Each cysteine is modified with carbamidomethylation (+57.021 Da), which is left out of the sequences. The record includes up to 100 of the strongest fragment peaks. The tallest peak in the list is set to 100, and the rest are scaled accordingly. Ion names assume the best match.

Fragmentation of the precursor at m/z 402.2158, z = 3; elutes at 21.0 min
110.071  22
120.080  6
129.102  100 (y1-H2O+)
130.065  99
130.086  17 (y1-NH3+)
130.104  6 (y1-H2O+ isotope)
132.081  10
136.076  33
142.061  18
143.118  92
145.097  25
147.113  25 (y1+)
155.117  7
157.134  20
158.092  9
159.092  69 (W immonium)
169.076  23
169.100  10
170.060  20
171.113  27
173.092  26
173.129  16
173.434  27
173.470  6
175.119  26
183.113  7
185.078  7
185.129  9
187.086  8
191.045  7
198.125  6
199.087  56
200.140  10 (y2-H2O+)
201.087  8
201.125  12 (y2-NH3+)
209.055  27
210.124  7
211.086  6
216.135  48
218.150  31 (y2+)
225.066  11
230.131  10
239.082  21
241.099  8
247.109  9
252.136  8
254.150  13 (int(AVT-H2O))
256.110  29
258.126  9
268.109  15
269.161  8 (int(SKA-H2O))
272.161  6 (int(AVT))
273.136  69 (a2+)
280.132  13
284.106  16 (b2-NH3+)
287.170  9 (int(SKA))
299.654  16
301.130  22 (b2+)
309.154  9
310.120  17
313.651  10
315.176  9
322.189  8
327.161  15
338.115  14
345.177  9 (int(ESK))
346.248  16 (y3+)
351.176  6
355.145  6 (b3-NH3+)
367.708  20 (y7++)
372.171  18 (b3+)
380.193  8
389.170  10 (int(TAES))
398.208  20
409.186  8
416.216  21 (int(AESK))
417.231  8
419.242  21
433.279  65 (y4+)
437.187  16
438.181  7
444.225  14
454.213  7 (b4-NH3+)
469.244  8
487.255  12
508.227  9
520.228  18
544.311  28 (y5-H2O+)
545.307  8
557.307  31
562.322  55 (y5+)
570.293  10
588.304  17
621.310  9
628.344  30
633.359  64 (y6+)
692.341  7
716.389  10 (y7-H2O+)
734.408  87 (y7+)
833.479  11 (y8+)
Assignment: NWAVTAESKAK - 0.99
PTMs: none | Formula: C53H85N15O17 | Monoisotopic mass: 1203.6248 Da | Precursor mass error: +0.6 ppm | Matched intensity: 41% | Protein match: Major outer membrane protein (HMPREF0397_1003, D5RCR8) | Position in protein: 342-352 | Observed mass: 1203.626 Da | Order not shown by the fragments: N1-W2

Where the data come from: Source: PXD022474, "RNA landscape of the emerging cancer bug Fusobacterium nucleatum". The material is from Fusobacterium nucleatum subsp. nucleatum ATCC 23726. Sample details: strain: ATCC 23726. Protein cleavage by trypsin. Precursors were fragmented using HCD; instrument: Orbitrap Fusion.